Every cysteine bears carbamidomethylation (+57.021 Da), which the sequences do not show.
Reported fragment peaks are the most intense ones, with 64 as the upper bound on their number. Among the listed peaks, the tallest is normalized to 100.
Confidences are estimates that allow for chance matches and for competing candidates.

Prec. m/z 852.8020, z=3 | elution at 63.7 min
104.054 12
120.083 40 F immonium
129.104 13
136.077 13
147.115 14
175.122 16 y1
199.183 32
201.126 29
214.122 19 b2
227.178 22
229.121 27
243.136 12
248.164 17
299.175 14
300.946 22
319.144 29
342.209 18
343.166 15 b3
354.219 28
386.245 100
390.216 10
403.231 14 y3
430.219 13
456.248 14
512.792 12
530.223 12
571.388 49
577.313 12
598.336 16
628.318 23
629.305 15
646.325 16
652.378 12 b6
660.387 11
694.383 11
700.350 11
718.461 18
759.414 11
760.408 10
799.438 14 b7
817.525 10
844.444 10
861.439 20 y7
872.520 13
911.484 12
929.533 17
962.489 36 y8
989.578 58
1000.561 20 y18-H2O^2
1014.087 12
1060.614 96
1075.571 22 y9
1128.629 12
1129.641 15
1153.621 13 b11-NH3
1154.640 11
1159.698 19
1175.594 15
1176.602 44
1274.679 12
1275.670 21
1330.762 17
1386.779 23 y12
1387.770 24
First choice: VNEPVLFSNVAPTLLTDETIVER
Reliability: 0.90
Alternatives: n/a
Mods: none
Elemental formula: C114H186N28O38
Calculated mass: 2555.3483 Da
Share of listed intensity explained: 20%
Cleavages seen: 10 of 22
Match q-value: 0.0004
Protein match: M24 family metallopeptidase (RAK27_07150, A0AAW9JS46)
Protein positions: 12-34
Organism: Carnobacterium maltaromaticum
Measured neutral mass: 2555.384 Da
Residues the ladder does not order: V1-N2, P4-L6, S8-A11, P12-L14, D17-I20, V21-E22
Further peaks fit a co-eluting peptide: EVFGNVAGDVFPLLTK (2+), giving 147.115: y1, 229.121: b2, 248.164: y2, 571.388: y5, 646.325: b6, 718.461: y6, 817.525: y7, 989.578: y9, 1060.614: y10

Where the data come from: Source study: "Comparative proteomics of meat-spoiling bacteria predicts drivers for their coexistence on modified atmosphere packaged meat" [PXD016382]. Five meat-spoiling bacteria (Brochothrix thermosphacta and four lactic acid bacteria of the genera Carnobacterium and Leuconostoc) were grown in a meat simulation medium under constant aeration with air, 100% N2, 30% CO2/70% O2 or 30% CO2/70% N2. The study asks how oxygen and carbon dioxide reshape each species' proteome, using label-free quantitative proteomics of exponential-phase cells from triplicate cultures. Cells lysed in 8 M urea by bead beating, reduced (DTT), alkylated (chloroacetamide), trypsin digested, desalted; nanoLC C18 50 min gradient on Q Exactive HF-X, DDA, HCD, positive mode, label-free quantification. Sample details: material: bacterial cells; medium: meat simulation medium; time: exponential growth phase. The sample was digested using trypsin. Tandem mass spectra were obtained on Q Exactive HF-X by means of HCD fragmentation.